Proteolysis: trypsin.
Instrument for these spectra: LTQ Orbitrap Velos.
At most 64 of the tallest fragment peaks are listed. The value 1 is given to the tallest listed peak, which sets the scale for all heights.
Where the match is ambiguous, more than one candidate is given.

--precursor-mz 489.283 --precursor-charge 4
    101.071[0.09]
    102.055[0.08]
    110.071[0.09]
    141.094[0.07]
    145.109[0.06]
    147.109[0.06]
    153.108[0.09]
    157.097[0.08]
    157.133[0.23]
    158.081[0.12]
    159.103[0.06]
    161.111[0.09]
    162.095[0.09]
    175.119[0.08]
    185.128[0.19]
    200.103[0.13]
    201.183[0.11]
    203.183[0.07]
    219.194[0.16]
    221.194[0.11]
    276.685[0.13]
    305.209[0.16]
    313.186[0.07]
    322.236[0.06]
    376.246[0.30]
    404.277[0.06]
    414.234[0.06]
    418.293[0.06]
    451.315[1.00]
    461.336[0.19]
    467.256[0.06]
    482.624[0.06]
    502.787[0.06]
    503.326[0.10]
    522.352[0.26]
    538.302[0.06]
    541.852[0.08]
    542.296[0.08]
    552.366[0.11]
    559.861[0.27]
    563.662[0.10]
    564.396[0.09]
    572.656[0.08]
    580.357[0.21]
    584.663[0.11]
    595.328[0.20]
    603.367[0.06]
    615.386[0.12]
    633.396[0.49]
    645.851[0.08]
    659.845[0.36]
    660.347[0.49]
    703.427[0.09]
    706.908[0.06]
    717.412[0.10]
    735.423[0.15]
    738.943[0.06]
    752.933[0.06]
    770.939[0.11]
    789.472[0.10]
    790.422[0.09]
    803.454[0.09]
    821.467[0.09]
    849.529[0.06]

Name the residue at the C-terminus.
Lysine (K).

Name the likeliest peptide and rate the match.
#1 IAQTAGM(ox)FIRPLSTK(itraq8)	99%

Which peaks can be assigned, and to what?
[(451.315, "y1"), (633.396, "y8(2+)"), (559.861, "y7(2+)"), (157.133, "a2"), (185.128, "b2"), (305.209, "intact tag"), (735.423, "y10(2+)"), (276.685, "y2(2+)"), (552.366, "y2"), (770.939, "y11(2+)"), (789.472, "y12-CH4SO(2+)"), (503.326, "y6(2+)"), (821.467, "y12(2+)"), (101.071, "imm. Q"), (703.427, "y10-CH4SO(2+)"), (542.296, "b6"), (313.186, "b3"), (849.529, "y5"), (738.943, "y11-CH4SO(2+)"), (706.908, "y9(2+)"), (467.256, "b5-H2O"), (414.234, "b4")]